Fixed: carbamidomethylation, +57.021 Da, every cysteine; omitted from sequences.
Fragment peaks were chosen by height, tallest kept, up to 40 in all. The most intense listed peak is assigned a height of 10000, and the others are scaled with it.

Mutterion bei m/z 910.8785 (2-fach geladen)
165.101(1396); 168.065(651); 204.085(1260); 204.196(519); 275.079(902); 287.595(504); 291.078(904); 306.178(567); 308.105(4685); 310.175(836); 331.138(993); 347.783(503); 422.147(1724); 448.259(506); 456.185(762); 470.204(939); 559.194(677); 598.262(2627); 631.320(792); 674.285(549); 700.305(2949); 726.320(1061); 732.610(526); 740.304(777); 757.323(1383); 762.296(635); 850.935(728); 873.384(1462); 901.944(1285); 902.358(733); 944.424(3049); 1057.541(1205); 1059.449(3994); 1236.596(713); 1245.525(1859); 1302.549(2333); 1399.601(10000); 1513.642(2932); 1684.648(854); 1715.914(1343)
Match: FCNPGWDAFQGACYK
ID confidence: firm, 99%
Mods: only the fixed ones
Elemental formula: C82H109N21O23S2
Protein match: Brevican core protein (BCAN, Q96GW7)
Protein positions: 687-701
Identified fragments: 310.175 [y2], 470.204 [y3], 598.262 [y5], 726.320 [y6], 873.384 [y7], 944.424 [y8], 1059.449 [y9], 1245.525 [y10], 1302.549 [y11], 1399.601 [y12], 700.305 [y12++], 1513.642 [y13], 757.323 [y13++], 308.105 [b2], 422.147 [b3], 762.296 [b6], 559.194 [b5-NH3], 902.358 [p-NH3++], 275.079 [int. CN], 456.185 [int. PGWD], 674.285 [int. PGWDAF]

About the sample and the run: The analysed material came from Homo sapiens. The protein sample was treated with trypsin for digestion. Precursors were fragmented using HCD; instrument: Orbitrap Fusion Lumos.